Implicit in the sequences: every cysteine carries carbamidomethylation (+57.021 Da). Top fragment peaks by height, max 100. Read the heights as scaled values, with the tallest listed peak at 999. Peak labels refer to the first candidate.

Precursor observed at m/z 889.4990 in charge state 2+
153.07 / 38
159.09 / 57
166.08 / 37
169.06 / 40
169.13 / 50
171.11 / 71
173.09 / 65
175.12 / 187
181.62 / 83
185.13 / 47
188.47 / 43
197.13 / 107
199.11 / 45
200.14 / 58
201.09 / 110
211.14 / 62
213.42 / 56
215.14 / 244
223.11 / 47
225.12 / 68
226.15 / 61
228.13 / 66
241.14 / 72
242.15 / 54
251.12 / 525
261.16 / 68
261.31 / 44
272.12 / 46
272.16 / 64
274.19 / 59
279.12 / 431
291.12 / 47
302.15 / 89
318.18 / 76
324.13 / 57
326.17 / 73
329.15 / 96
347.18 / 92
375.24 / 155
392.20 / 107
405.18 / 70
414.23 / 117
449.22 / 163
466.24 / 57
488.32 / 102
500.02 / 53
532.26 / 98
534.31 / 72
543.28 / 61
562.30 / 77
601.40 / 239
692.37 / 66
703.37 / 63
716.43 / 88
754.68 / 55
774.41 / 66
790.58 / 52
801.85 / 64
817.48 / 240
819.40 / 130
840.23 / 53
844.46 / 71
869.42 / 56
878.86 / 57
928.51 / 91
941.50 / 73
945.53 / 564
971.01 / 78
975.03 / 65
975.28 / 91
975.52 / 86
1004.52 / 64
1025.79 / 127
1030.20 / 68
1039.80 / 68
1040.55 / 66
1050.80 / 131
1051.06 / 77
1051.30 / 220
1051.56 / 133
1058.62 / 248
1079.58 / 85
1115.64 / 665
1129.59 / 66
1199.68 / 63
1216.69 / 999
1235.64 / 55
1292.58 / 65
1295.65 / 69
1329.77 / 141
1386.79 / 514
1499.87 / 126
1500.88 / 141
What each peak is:
| m/z | ion |
|---|---|
| 1216.69 | y11 |
| 1115.64 | y10 |
| 945.53 | y8 |
| 251.12 | a2 |
| 1386.79 | y13 |
| 279.12 | b2 |
| 1058.62 | y9 |
| 215.14 | int. LT |
| 817.48 | y7 |
| 601.40 | y5 |
| 175.12 | y1 |
| 449.22 | b4 |
| 375.24 | y3 |
| 1500.88 | y14+i |
| 1329.77 | y12 |
| 1499.87 | y14 |
| 197.13 | int. LT-H2O |
| 392.20 | b3 |
| 488.32 | y4 |
| 928.51 | y8-NH3 |
| 716.43 | y6 |
| 562.30 | b5 |
| 318.18 | int. FLG |
| 534.31 | a5 |
| 171.11 | int. LG |
| 261.16 | int. FL |
| 272.16 | int. GLT |
| 274.19 | y2 |
| 242.15 | int. LQ |
Assignment: MFLGLTGLQTDILTVR
Confidence: 0.99
Modifications: none
Calculated mass: 1776.9808 Da
Mass error: +1.5 ppm
Protein: Proteasome subunit beta type-3 (Prosbeta3, Q9XYN7)
Residues: 49-64
Precursor neutral mass: 1776.983 Da
Residues whose order the peaks leave open: M1-F2

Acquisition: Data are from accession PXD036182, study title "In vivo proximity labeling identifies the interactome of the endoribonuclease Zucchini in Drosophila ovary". Derived from Drosophila melanogaster. Digested with trypsin. MS/MS on Orbitrap Eclipse, fragmentation by HCD.